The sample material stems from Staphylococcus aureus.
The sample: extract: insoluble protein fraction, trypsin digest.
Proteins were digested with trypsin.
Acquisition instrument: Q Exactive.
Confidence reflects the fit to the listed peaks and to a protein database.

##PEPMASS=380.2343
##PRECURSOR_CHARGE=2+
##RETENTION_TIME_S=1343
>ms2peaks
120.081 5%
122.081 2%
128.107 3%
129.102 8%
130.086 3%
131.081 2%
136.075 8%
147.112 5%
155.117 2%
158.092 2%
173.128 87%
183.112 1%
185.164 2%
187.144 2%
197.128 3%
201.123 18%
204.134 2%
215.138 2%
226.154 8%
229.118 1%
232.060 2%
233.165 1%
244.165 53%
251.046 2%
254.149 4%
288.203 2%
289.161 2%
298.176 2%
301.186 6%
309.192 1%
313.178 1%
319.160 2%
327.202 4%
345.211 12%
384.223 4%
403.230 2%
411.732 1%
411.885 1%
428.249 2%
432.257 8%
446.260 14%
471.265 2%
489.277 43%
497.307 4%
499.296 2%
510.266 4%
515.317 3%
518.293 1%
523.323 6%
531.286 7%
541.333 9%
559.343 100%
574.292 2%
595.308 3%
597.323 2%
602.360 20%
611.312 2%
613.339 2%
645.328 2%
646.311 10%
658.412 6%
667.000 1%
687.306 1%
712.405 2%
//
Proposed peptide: TVLTTPK (prob. 99%)
Modifications: none
Chemical formula: C34H62N8O11
Share of listed intensity explained: 64%
Bonds covered: 6 of 6
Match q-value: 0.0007
Peak assignments:
y1+ 147.112
y2+ 244.165
y3+ 345.211
y4+ 446.260
y5+ 559.343
y6+ 658.412
b2+ 201.123
y1-H2O+ 129.102
y1-NH3+ 130.086
y2-H2O+ 226.154
y3-H2O+ 327.202
y4-H2O+ 428.249
y5-H2O+ 541.333
b2-H2O+ 183.112
a2+ 173.128
LT-CO internal 187.144
LT-H2O internal 197.128
LT internal 215.138